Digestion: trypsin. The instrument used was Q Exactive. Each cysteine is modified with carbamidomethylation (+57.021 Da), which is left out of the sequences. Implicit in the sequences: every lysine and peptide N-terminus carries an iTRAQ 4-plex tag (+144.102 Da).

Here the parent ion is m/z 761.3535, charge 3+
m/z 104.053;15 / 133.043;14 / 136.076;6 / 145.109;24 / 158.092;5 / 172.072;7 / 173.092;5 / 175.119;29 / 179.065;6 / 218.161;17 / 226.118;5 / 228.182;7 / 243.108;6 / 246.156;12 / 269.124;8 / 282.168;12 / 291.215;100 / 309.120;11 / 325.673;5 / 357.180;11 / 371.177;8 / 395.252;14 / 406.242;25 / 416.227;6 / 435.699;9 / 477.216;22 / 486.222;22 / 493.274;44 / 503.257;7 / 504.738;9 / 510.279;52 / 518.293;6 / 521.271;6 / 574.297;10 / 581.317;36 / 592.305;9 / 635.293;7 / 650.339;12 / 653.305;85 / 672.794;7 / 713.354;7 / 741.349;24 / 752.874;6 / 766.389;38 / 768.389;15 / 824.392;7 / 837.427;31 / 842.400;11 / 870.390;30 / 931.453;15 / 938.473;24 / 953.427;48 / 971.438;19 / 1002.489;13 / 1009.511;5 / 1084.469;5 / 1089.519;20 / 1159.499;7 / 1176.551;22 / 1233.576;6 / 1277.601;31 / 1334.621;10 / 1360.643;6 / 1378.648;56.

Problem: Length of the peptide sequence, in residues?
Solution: Length: 18 residues.

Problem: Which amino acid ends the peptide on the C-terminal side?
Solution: Residue: lysine (K).

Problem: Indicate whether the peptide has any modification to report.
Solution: None to report.

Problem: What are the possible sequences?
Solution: HLDACETMGNATAICSDK (0.99)

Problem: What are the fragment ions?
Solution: 104.053 imm(M), 133.043 imm(C(cam)), 145.109 tag ion, 172.072 internal GN, 173.092 internal AT, 243.108 internal GNA, 282.168 b1, 291.215 y1, 371.177 b5^2, 395.252 b2, 406.242 y2, 435.699 b6^2, 477.216 b7-H2O^2, 486.222 b7^2, 493.274 y3, 510.279 b3, 581.317 b4, 635.293 y4-H2O, 653.305 y4, 672.794 b11^2, 713.354 a5, 741.349 b5, 766.389 y5, 837.427 y6, 842.400 a6, 870.390 b6, 938.473 y7, 953.427 b7-H2O, 971.438 b7, 1009.511 y8, 1084.469 b8-H2O, 1159.499 b9

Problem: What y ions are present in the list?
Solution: y1, y2, y3, y4, y5, y6, y7 and y8.

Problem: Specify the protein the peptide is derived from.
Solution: Plasma membrane calcium-transporting ATPase 2 (Atp2b2, Q9R0K7), residues 438 to 455; number of other genes with the same peptide: 3.

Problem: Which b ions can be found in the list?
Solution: b1, b2, b3, b4, b5, b6, b7, b9 and b11.